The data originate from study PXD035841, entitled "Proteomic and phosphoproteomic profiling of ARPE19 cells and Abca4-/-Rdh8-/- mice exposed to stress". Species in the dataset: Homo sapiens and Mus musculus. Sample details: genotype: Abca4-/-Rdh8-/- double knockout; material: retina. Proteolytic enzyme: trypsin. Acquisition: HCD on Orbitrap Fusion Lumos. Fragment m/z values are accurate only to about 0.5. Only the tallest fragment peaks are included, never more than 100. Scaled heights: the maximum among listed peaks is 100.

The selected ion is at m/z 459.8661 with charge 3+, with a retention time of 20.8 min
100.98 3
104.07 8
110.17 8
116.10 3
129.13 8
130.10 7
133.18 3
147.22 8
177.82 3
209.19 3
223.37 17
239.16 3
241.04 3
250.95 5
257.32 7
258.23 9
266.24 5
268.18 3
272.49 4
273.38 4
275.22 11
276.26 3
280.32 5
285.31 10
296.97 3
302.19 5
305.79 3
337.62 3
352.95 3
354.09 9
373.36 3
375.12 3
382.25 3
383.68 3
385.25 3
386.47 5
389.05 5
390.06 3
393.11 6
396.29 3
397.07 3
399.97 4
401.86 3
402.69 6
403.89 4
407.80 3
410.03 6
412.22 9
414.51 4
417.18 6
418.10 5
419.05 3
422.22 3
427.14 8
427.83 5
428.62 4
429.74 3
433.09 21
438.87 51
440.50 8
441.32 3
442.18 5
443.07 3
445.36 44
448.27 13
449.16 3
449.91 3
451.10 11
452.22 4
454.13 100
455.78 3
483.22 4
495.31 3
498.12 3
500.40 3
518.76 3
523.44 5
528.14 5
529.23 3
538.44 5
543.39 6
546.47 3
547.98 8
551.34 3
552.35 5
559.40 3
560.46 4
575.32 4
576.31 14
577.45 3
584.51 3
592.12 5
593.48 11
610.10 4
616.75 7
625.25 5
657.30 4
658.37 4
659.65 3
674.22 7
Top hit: RQC[Carbamidomethyl]MQDM[Oxidation]HQK
Probability: 0.95
Other candidates: none
Chemical formula: C52H88N20O18S3
Calculated monoisotopic mass: 1376.5748 Da
Precursor error: +1.2 ppm
Intensity explained: 35%
Residues whose order the peaks leave open: R1-Q2, Q5-M7
Fragment matches: precursor-18(3+) (454.13); b3 (445.36); b3(2+) (223.37); b4 (576.31); y2 (275.22); b2 (285.31); y2-17 (258.23); y3 (412.22); y1 (147.22); imm. H (110.17); imm. M (104.07); b4 isotope (577.45)